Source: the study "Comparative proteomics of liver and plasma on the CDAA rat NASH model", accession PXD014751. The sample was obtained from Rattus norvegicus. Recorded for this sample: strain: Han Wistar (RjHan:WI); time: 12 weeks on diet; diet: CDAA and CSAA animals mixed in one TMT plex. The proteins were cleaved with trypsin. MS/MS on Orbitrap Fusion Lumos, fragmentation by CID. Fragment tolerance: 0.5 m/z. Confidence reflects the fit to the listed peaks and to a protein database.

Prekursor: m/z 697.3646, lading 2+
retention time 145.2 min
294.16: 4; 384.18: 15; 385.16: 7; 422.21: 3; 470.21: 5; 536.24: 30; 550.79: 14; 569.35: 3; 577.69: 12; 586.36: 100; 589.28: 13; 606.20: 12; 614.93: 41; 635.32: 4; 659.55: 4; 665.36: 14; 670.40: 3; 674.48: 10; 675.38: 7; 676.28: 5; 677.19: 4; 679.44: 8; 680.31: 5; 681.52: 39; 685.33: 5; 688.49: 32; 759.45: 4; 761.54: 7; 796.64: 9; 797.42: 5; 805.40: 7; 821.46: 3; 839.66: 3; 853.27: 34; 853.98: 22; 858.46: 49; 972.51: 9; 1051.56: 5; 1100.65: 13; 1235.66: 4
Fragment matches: 294.16 [y3 +AGF] | 422.21 [y4 +Q] | 536.24 [y5 +N] | 635.32 [y6 +V] | 805.40 [y8 +LG] | 589.28 [b4] | 759.45 [b6 +LG] | 858.46 [b7 +V] | 972.51 [b8 +N] | 1100.65 [b9 +Q] | 685.33 [b5-NH3] | 674.48 [a5] | 688.49 [precursor-H2O++]
Possible sequences:
#1 (+229.16)-GSTNLGVNQAGF (90%)
Modified residues: a TMT 6/10/11-plex tag on the N-terminus
Formula: C57[13C]4H97N16[15N]O20
Precursor mass error: -3.9 ppm
Matched intensity: 32%
Protein match: Alpha-adducin (Add1, Q63028)
Organism: Rattus norvegicus
Measured neutral mass: 1392.715 Da
Stretches of unproven order: G1-N4, L5-G6, A10-F12